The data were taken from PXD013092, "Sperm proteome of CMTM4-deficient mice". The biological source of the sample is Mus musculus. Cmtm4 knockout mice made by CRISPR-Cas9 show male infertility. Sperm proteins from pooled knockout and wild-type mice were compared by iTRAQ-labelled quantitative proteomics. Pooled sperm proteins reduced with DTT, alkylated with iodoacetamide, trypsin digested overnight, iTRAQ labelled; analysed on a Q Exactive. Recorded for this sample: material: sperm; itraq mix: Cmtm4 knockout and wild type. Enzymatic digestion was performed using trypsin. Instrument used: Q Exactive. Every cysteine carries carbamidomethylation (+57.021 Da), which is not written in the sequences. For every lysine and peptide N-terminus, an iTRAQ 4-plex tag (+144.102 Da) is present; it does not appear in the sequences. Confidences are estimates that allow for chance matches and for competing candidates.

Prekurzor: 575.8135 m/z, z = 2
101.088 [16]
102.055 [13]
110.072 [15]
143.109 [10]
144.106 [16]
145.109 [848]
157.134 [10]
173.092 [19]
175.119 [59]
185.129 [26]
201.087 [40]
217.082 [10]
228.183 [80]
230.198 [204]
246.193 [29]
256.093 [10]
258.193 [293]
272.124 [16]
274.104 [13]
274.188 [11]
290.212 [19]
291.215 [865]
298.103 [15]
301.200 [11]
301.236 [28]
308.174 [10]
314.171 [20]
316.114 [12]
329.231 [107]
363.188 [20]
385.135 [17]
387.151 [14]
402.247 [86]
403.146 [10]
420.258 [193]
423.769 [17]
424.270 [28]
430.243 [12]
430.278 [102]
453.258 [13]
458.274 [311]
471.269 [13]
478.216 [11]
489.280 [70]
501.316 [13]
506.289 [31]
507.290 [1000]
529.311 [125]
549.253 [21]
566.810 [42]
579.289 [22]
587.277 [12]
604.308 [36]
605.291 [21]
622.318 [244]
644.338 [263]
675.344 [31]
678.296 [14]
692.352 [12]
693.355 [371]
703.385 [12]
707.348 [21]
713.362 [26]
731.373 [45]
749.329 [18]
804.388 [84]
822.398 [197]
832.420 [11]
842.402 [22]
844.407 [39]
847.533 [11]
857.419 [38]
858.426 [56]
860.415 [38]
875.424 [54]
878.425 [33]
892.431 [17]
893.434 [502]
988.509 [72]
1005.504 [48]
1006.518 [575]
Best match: LAEADSEK
Confidence in the match: confident, 99%
Next best: none close
Mods: only the fixed ones; Molecular formula: C43[13C]6H83N11[15N]2O18; Matched intensity: 81%; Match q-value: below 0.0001
Peaks accounted for: 507.29: y3 | 291.22: y1 | 145.11: tag ion | 893.43: y7 | 693.36: y5 | 458.27: b3 | 258.19: b1 | 644.34: b5 | 622.32: y4 | 230.20: a1 | 822.40: y6 | 420.26: y2 | 529.31: b4 | 329.23: b2 | 430.28: a3 | 402.25: y2-18 | 804.39: y6-18 | 489.28: y3-18 | 875.42: y7-18 | 731.37: b6 | 566.81: p-18(2+) | 201.09: internal AE | 860.42: b7 | 604.31: y4-18 | 675.34: y5-18 | 301.24: a2 | 713.36: b6-18 | 842.40: b7-18 | 605.29: y4-17 | 173.09: internal AE-28 | 272.12: internal AEA | 298.10: internal EAD-18 | 387.15: internal AEAD | 274.10: internal ADS | 501.32: a4 | 102.06: E immonium | 316.11: internal EAD | 274.19: y1-17 | 832.42: a7 | 403.15: internal EADS | 217.08: internal SE | 256.09: internal ADS-18